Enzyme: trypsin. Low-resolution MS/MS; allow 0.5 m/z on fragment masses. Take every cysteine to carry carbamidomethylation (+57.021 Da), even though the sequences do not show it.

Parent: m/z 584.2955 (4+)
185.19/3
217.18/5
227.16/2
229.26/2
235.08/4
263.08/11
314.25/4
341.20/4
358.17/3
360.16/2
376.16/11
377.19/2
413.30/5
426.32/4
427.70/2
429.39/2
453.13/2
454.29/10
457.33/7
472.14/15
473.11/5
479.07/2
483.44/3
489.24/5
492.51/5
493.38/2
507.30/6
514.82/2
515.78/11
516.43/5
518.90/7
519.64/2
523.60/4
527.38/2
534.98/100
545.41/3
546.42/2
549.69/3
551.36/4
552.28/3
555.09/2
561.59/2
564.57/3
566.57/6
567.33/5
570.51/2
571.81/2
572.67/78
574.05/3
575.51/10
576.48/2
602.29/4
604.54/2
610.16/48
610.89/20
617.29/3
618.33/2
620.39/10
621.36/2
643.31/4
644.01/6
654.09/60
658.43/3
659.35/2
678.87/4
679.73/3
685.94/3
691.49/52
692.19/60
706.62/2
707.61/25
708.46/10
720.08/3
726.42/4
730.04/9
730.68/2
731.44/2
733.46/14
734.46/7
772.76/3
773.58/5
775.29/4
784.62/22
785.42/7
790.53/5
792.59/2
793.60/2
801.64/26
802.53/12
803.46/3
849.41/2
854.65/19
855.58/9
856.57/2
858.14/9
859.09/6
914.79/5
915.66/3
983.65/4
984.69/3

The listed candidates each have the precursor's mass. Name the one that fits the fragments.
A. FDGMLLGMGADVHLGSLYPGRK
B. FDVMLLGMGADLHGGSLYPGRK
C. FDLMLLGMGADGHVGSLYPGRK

Answer: C
Matched b and y ions stand at 14 for A, 15 for B and 28 for C.

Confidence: firm
Annotation: {"263.08": "b2", "360.16": "y3", "376.16": "b3", "377.19": "b3 M+1", "457.33": "y4", "472.14": "y14^3", "507.30": "b4", "515.78": "y15^3", "534.98": "y16^3", "572.67": "y17^3", "610.16": "y18^3", "620.39": "y5", "621.36": "y5 M+1", "654.09": "y19^3", "678.87": "y13^2", "691.49": "y20^3", "707.61": "y14^2", "733.46": "y6 or b6", "790.53": "b7", "801.64": "y16^2 or b16^2", "858.14": "y17^2 or b17^2"}